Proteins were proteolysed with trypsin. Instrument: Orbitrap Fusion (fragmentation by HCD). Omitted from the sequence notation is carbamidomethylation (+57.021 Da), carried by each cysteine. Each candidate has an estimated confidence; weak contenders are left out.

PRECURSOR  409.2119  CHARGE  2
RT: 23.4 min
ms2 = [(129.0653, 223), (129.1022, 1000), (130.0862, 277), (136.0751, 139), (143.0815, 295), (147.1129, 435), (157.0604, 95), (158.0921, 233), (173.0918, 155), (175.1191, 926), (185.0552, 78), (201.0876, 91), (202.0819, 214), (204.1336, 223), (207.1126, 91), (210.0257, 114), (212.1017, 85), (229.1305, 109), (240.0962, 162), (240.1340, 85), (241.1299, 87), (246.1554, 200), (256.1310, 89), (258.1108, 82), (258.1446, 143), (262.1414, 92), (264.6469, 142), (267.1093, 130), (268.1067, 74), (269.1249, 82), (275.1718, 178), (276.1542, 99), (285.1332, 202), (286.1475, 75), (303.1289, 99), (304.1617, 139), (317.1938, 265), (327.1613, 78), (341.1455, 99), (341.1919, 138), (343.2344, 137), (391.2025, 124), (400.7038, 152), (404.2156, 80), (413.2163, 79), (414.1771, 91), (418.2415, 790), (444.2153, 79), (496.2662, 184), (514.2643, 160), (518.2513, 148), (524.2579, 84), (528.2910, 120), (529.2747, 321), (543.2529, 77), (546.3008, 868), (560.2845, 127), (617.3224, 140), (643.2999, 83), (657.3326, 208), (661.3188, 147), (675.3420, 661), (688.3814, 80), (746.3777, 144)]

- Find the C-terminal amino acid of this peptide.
  R, that is, arginine.

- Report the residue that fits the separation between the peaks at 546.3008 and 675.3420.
  The gap amounts to 129.0412; the matching residue is glutamate (E) at residue mass 129.0426.

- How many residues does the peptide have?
  Its length is 8 residues.

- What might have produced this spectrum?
  AAEQTAAR
Conf.: 99%

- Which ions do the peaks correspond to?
  - y1, 175.12
- y2, 246.16
- y3, 317.19
- y4, 418.24
- y5, 546.30
- y6, 675.34
- y7, 746.38
- b2, 143.08
- b7, 643.30
- y1-NH3, 158.09
- y2-NH3, 229.13
- y5-H2O, 528.29
- y5-NH3, 529.27
- y5-H2O(2+), 264.65
- y6-H2O, 657.33
- prec-NH3(2+), 400.70
- TA internal, 173.09
- AE internal, 201.09
- EQ-H2O internal, 240.10
- EQ internal, 258.11

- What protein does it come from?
  Exosome complex component 10 (EXOSC10, Q01780), residues 743 to 750.

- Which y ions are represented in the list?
  y1, y2, y3, y4, y5, y6 and y7.

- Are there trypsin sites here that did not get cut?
  Missed cleavages: none.

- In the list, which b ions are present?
  b2 and b7.